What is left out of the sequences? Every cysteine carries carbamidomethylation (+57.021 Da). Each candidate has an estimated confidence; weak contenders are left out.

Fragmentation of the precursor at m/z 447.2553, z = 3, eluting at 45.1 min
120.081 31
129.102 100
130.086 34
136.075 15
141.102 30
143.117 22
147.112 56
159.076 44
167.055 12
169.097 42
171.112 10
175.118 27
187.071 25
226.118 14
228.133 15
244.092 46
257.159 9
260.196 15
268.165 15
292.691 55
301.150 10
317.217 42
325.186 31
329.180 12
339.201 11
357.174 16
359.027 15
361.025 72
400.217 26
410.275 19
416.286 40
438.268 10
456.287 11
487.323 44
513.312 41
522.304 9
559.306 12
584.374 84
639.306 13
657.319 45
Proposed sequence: DAGLKN(deam)GVPAVGLK
Confidence: 0.95
Modifications: deamidation on N6; Molecular formula: C59H102N16O19; Calculated monoisotopic mass: 1338.7507 Da; Cleavages seen: 10 of 13; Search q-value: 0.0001; Neutral mass: 1338.744 Da
Assignments: 129.10 -> y1-18, 130.09 -> y1-17, 141.10 -> PA-28 internal, 143.12 -> GL-28 internal, 147.11 -> y1, 159.08 -> a2, 169.10 -> PA internal, 171.11 -> GL internal, 187.07 -> b2, 228.13 -> AVG internal, 244.09 -> b3, 260.20 -> y2, 268.17 -> VPA internal, 292.69 -> y6^2, 301.15 -> KN(deam)G internal, 317.22 -> y3, 325.19 -> GVPA internal, 329.18 -> a4, 357.17 -> b4, 400.22 -> KN(deam)GV internal, 416.29 -> y4, 438.27 -> PAVGL internal, 487.32 -> y5, 584.37 -> y6, 639.31 -> b7-18, 657.32 -> b7

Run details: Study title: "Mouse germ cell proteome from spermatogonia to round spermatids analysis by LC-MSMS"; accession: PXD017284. The sample was prepared from Mus musculus. Sample conditions: material: male germ cells; fraction: fraction 2. Proteins were cut into peptides with trypsin. The instrument in this experiment was Q Exactive HF; ions were fragmented by HCD.